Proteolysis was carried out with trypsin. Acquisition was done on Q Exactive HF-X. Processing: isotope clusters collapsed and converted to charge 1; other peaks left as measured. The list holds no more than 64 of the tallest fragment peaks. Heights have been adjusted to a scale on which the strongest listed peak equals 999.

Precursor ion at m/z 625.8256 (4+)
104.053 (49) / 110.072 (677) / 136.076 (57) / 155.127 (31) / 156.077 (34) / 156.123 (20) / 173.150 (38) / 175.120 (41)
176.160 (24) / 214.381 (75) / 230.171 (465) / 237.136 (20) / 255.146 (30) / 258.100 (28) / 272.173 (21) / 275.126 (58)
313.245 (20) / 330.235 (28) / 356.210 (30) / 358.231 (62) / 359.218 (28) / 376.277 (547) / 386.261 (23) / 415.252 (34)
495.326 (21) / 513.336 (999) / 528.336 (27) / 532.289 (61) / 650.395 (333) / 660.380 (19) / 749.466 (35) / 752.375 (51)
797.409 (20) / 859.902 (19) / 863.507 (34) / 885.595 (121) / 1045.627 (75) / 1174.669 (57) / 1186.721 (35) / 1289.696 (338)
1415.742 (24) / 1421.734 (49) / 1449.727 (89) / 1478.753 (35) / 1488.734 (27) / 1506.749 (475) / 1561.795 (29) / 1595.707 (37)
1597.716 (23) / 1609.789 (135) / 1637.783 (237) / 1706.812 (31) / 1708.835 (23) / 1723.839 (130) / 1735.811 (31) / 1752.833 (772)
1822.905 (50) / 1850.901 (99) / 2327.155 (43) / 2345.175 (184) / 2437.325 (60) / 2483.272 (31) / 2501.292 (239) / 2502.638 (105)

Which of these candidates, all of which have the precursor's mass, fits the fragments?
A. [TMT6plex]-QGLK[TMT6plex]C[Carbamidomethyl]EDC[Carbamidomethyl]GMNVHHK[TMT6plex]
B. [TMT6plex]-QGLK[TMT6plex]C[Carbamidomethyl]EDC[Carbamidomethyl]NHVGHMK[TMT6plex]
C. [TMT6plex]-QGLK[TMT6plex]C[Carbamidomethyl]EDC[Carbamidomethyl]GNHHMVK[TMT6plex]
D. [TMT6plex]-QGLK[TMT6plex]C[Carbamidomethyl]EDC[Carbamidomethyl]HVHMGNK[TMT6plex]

It is A, [TMT6plex]-QGLK[TMT6plex]C[Carbamidomethyl]EDC[Carbamidomethyl]GMNVHHK[TMT6plex].

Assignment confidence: 99%
Fragment annotation:
m/z 104.053: Imm-M
m/z 110.072: Imm-H
m/z 230.171: intact tag
m/z 237.136: int(VH)
m/z 275.126: int(HH)
m/z 330.235: a(1)
m/z 358.231: b(1)
m/z 376.277: y(1)
m/z 415.252: b(2)
m/z 495.326: y(2)-H2O
m/z 513.336: y(2)
m/z 528.336: b(3)
m/z 650.395: y(3)
m/z 749.466: y(4)
m/z 863.507: y(5)
m/z 885.595: b(4)
m/z 1045.627: b(5)
m/z 1174.669: b(6)
m/z 1289.696: b(7)
m/z 1421.734: a(8)
m/z 1449.727: b(8)
m/z 1478.753: a(9)
m/z 1488.734: b(9)-H2O
m/z 1506.749: b(9)
m/z 1609.789: a(10)
m/z 1637.783: b(10)
m/z 1822.905: a(12)
m/z 1850.901: b(12)